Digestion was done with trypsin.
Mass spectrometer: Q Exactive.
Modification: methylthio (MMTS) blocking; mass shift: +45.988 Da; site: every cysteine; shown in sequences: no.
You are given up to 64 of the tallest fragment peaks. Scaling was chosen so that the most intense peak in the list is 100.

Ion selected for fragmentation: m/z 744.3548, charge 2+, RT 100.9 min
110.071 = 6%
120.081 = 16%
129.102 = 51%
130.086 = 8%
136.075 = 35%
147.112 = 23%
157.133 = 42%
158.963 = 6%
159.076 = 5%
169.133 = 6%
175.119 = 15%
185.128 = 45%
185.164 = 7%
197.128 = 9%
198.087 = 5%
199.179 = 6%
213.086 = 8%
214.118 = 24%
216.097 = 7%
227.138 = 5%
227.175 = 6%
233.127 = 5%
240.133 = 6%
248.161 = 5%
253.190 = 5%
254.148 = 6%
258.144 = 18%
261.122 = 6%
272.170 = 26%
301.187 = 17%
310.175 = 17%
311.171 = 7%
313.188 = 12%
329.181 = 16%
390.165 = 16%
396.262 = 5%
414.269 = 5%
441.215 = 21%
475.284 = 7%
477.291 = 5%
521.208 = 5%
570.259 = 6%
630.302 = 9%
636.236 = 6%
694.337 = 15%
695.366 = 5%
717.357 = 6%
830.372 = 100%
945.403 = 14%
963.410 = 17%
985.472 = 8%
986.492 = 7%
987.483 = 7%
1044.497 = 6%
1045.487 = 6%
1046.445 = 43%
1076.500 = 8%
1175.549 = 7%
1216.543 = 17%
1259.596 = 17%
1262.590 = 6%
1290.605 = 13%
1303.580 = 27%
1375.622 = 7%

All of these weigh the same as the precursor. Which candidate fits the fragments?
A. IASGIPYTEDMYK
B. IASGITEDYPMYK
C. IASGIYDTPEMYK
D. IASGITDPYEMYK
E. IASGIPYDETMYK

Candidate D. Matched b and y ions stand at 8 for A, 9 for B, 9 for C, 11 for D and 8 for E.

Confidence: 0.99
Explained peaks: 830.372 -> y6; 129.102 -> y1-H2O; 185.128 -> b2; 1046.445 -> y8; 157.133 -> a2; 136.075 -> Imm-Y; 1303.580 -> y11; 147.112 -> y1; 441.215 -> y3; 258.144 -> internal SGI; 1216.543 -> y10; 301.187 -> a4; 310.175 -> y2; 390.165 -> internal PYE; 329.181 -> b4; 945.403 -> y7; 213.086 -> internal DP; 130.086 -> y1-NH3; 311.171 -> b4-H2O; 216.097 -> internal ASG; 261.122 -> internal PY; 240.133 -> internal SGI-H2O; 254.148 -> b3-H2O; 570.259 -> y4; 198.087 -> internal ASG-H2O; 521.208 -> internal PYEM; 159.076 -> internal AS; 233.127 -> internal PY-CO